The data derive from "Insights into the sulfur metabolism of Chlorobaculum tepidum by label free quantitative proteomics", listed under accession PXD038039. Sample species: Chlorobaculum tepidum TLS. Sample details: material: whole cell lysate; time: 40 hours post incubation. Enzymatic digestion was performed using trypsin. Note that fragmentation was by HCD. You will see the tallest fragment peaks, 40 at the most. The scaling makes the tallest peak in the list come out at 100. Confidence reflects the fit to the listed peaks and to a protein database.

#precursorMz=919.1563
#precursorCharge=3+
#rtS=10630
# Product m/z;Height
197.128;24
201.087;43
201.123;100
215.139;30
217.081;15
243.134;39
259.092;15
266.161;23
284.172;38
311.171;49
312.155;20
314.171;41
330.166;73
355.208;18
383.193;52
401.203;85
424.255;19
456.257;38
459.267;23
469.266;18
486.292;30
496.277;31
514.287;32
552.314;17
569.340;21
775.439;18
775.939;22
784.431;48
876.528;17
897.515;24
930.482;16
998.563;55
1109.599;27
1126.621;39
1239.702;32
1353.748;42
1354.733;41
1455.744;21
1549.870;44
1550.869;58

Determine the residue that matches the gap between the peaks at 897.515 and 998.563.
A residue mass of 101.048, that of threonine (T), matches the observed gap of 101.048.

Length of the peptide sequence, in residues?
25 residues long.

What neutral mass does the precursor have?
The value is 2754.447 Da, the product of (m/z − 1.00728) and 3.

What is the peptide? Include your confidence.
SLEALIFSSEEPVNLQTLSQITAHK
Conf.: confident

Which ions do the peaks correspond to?
197.128 (int. PV) | 201.087 (int. EA) | 201.123 (b2) | 215.139 (int. TL) | 217.081 (int. SE) | 243.134 (int. LE) | 259.092 (int. EE) | 266.161 (y2-H2O) | 284.172 (y2) | 311.171 (int. PVN) | 312.155 (b3-H2O) | 314.171 (int. LEA) | 330.166 (b3) | 355.208 (y3) | 383.193 (b4-H2O) | 401.203 (b4) | 424.255 (int. PVNL) | 456.257 (y4) | 486.292 (a5) | 496.277 (b5-H2O) | 514.287 (b5) | 552.314 (y5-NH3) | 569.340 (y5) | 775.439 (y14²⁺) | 775.939 (y14²⁺ isotope) | 784.431 (y7) | 897.515 (y8) | 998.563 (y9) | 1109.599 (y10-NH3) | 1126.621 (y10) | 1239.702 (y11) | 1353.748 (y12) | 1549.870 (y14) | 1550.869 (y14 isotope)